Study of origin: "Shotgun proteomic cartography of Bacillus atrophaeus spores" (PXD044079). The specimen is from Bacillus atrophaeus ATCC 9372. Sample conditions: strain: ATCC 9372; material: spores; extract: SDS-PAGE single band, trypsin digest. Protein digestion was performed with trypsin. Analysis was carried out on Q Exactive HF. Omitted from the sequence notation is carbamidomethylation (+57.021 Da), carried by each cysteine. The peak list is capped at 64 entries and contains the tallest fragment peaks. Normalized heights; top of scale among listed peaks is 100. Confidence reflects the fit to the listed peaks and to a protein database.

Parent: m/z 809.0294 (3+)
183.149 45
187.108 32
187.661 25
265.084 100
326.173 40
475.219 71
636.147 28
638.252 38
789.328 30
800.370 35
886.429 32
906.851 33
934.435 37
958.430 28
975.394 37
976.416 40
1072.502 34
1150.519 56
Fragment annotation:
265.084 → y2
475.219 → y4
789.328 → b6
934.435 → y8
975.394 → b8
1150.519 → y10
Candidate peptides:
1. WKEESEADQTASETKETPLDM (fairly high, 90%)
Modifications: none; Formula: C101H157N25O42S; Theoretical neutral mass: 2424.0639 Da; Mass error: +1.0 ppm; Matched intensity: 45%; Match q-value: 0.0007; Source protein: Permease IIC component (BATR1942_17130, A0ABN3ZFH6); Observed mass: 2424.066 Da